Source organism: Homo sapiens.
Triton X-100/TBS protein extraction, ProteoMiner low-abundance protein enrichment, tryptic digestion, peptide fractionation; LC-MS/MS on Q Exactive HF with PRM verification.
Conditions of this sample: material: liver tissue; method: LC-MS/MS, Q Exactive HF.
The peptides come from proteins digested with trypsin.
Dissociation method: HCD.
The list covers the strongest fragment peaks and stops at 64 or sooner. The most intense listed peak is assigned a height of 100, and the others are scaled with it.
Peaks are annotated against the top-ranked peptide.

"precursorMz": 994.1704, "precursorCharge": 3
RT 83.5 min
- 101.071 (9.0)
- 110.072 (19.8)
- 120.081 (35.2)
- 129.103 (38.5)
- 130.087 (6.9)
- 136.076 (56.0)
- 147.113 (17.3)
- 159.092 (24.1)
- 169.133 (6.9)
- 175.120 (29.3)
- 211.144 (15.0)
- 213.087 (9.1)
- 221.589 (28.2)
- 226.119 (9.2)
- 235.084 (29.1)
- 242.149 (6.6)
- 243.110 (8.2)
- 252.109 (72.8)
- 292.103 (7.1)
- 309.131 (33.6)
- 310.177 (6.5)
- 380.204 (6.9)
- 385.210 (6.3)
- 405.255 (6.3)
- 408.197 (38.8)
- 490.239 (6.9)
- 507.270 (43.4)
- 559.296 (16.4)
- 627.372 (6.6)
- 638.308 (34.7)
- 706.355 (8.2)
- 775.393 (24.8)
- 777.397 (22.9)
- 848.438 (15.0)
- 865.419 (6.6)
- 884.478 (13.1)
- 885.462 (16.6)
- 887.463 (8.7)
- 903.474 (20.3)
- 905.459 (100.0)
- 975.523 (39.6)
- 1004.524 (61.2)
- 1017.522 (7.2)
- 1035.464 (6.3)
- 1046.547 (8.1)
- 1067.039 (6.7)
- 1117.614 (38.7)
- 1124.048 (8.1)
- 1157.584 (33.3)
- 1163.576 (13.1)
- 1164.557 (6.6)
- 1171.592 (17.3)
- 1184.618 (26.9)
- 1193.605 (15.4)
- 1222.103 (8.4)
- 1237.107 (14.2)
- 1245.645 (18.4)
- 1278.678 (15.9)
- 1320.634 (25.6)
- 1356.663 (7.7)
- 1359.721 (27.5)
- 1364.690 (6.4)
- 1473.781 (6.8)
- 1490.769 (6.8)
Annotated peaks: 175.120 y(1)+ +R, 559.296 y(6)+, 706.355 y(7)+ +F, 777.397 y(8)+ +A, 848.438 y(9)+ +A, 905.459 y(10)+ +G, 1004.524 y(11)+ +V, 1117.614 y(12)+ +L, 1245.645 y(13)+ +Q, 1359.721 y(14)+ +N, 1171.592 y(23)++, 1237.107 y(24)++ +M, 1364.690 y(27)++ +GVV, 252.109 b(2)+ +NH, 309.131 b(3)+ +G, 408.197 b(4)+ +V, 507.270 b(5)+ +V, 638.308 b(6)+ +M, 1035.464 b(10)+, 1163.576 b(11)+ +K, 235.084 b(2)-NH3+, 292.103 b(3)-NH3+, 490.239 b(5)-NH3+, 380.204 a(4)+, 213.087 internal PD, 242.149 internal QL, 243.110 internal NQ, 101.071 immonium Q, 110.072 immonium H, 120.081 immonium F
Sequence: NHGVVMPDANKENTLNQLVGAAFGAAGQR at M+1 0.90
Elemental formula: C126H203N41O41S
Calculated monoisotopic mass: 2978.4781 Da
Intensity explained: 58%
Cleavages seen: 17 of 28
Protein match: Methylmalonate-semialdehyde/malonate-semialdehyde dehydrogenase [acylating], mitochondrial (ALDH6A1, Q02252)
Protein's organism: Homo sapiens
Residues whose order the peaks leave open: N1-H2, P7-N10, E12-L15, G24-Q28